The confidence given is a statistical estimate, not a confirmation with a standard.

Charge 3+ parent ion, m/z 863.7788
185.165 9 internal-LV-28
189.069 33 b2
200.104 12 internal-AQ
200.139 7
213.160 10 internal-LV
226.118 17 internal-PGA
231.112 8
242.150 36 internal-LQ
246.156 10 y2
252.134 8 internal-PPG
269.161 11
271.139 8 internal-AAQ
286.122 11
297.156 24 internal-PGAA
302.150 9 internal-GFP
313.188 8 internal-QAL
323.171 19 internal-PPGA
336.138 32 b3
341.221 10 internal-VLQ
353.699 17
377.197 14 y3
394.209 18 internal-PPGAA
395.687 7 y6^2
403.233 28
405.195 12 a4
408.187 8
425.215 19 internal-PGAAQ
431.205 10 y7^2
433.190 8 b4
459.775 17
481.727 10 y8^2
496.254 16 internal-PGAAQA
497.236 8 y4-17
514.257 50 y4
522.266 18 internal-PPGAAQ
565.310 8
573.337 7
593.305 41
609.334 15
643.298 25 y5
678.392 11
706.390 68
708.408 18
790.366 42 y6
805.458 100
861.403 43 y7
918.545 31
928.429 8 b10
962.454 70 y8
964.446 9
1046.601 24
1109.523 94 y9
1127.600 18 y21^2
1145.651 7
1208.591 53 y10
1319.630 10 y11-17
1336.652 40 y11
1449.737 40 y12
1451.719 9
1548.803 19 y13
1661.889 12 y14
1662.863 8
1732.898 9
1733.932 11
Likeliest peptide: MGFPPGAAQALVLQVFTAFEHMAR (confident)
Mods: none; Formula: C119H181N31O30S2; Monoisotopic mass: 2588.3032 Da; Precursor error: +4.4 ppm; Explained intensity: 65%; Cleavages seen: 16 of 23; Source protein: CS domain-containing protein (NUDCD3, A0ABI7XQ63); Species: Felis catus

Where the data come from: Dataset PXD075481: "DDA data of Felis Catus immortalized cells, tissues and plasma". Origin (species): Felis catus. Sample details: material: brain tissue; health: healthy. The digest was prepared with trypsin. These are HCD spectra acquired on Q Exactive HF.